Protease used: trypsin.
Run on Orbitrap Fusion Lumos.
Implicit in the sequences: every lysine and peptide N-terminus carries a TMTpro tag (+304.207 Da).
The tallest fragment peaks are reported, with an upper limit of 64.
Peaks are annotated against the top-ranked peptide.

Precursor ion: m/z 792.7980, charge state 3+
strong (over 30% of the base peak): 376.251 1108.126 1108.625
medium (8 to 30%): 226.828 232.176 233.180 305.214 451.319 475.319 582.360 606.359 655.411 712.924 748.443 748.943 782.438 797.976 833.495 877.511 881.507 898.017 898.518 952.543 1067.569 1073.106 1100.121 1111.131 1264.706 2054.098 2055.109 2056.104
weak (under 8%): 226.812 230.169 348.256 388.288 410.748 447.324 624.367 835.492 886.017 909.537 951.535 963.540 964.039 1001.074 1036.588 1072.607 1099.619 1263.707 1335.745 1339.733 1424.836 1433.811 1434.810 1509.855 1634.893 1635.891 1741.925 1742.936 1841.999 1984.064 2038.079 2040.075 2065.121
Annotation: [(376.251, "b1"), (782.438, "y4"), (712.924, "b8(2+)"), (451.319, "y1"), (952.543, "y6"), (475.319, "b2"), (582.360, "y2"), (606.359, "b3"), (748.943, "b9(2+) 13C"), (797.976, "b10(2+)"), (305.214, "cleaved tag"), (748.443, "b9(2+)"), (898.518, "b12(2+) 13C"), (1067.569, "y7"), (833.495, "b11(2+)"), (881.507, "y5"), (898.017, "b12(2+)"), (877.511, "b6"), (655.411, "b7(2+)"), (951.535, "y12(2+)"), (348.256, "a1"), (886.017, "y11(2+)"), (964.039, "b13(2+) 13C"), (1001.074, "y13(2+)"), (835.492, "y10(2+)"), (963.540, "b13(2+)"), (447.324, "a2"), (1424.836, "b8")]
Possible sequences:
1. AVMTGLKDAVAEMK - secure
Modified residues: only the fixed ones; Molecular formula: C86[13C]21H185N19[15N]6O29S2; Theoretical neutral mass: 2375.3738 Da; Error: -0.7 ppm; Cleavages seen: 12 of 13; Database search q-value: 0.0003; Measured neutral mass: 2375.372 Da; Order taken from the database: G5-L6